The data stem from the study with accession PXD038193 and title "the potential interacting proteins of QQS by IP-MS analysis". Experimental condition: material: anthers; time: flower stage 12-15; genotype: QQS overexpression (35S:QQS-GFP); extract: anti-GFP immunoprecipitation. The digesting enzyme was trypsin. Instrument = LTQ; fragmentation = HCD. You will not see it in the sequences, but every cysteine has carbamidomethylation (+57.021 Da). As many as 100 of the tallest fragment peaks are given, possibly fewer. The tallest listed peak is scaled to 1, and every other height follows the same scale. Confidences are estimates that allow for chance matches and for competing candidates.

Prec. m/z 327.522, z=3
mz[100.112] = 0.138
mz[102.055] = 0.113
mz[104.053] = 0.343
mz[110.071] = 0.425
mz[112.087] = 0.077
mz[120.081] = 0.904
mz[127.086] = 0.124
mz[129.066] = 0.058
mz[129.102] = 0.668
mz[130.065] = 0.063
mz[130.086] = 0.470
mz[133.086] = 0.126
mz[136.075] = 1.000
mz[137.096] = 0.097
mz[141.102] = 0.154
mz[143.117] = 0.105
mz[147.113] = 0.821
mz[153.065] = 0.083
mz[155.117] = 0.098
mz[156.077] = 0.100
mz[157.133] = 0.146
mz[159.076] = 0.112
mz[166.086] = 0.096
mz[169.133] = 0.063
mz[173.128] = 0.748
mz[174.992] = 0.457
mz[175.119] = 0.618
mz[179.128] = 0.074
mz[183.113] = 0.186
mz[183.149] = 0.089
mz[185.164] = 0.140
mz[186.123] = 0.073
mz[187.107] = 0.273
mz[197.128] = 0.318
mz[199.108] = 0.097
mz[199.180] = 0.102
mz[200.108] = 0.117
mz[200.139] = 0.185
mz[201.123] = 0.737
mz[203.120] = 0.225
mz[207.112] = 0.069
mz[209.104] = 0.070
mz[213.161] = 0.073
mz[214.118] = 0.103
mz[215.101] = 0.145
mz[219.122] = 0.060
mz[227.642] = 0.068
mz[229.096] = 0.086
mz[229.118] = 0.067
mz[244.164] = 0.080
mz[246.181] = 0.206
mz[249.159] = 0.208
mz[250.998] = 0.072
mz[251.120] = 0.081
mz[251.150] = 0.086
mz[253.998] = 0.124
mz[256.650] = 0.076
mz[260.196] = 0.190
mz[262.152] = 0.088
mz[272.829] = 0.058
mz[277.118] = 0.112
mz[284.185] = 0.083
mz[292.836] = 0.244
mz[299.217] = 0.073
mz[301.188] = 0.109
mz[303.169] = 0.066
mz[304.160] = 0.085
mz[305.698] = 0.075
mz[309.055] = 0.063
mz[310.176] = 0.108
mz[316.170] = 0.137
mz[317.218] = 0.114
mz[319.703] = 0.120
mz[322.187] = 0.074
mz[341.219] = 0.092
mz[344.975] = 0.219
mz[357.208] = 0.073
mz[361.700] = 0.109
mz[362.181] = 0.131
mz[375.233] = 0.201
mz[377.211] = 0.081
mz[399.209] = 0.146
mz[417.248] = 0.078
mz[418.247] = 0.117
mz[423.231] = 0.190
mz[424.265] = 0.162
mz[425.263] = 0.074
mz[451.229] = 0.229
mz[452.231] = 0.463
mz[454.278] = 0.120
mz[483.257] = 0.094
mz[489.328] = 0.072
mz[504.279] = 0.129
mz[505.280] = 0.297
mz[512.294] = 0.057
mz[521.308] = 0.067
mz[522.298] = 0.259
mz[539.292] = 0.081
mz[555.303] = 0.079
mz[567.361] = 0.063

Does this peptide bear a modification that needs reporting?
None to report.

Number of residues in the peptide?
Residue count: 9.

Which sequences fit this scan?
NLDAIHAVK [99%]

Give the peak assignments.
147.113 = y1, 246.181 = y2, 317.218 = y3, 454.278 = y4, 227.642 = y4++, 567.361 = y5, 284.185 = y5++, 319.703 = y6++, 129.102 = y1-H2O, 130.086 = y1-NH3, 200.139 = a2, 110.071 = immonium H

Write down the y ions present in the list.
y1, y2, y3, y4, y5 and y6.

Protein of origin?
Pentatricopeptide repeat-containing protein At1g19720 (DYW7, Q9FXH1), residues 554 to 562 (not unique: other genes encoding it, 3).

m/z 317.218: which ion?
m/z 317.218 is labelled y3, which refers to the last 3 residues (AVK), charge 1+.